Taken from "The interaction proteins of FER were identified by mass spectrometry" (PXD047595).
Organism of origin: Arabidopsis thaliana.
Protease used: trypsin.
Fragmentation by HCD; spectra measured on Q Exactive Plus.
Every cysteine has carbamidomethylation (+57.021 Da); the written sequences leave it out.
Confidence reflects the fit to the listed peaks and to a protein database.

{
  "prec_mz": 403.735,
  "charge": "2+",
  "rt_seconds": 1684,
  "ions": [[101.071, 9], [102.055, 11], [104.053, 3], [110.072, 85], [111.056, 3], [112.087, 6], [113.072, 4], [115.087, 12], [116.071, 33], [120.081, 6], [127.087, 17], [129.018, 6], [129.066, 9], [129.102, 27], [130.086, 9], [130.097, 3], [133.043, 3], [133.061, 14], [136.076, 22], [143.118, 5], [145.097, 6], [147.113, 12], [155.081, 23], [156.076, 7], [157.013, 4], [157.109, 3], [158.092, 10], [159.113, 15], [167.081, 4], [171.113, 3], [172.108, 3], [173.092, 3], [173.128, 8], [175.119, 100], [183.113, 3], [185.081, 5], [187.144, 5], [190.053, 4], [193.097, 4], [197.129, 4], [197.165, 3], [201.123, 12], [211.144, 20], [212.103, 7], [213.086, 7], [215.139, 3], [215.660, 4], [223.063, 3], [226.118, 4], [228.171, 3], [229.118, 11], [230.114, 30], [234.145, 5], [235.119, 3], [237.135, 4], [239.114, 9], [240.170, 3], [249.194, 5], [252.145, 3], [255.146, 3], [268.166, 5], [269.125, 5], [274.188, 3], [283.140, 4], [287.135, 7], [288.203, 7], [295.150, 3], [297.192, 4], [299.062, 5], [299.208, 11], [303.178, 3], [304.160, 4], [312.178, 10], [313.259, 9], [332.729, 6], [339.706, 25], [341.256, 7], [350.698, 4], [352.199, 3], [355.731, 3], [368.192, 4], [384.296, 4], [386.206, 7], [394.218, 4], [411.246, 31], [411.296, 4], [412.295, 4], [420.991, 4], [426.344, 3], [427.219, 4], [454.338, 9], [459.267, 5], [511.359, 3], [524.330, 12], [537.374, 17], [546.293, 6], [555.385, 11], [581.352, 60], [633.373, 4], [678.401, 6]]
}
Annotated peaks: y1 +R at 175.119, y2 +H at 312.178, y3 +V at 411.246, y4 +I at 524.330, y5 +G at 581.352, y6 +P at 678.401, y6²⁺ at 339.706, b2 +AG at 129.066, b3 +P at 226.118, b4 +G at 283.140, y1-H2O at 157.109, y1-NH3 at 158.092, y2-NH3 at 295.150, y3-NH3 at 394.218, b2-H2O at 111.056, a2 at 101.071, a4 at 255.146, internal GPG at 212.103, internal PGI at 268.166, immonium H at 110.072, immonium R-NH3 at 112.087
Best candidate: AGPGIVHR
Assignment confidence: confident
Other candidates: nothing close
Chemical formula: C35H59N13O9
Bonds covered: 6 of 7
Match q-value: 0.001
Measured neutral mass: 805.455 Da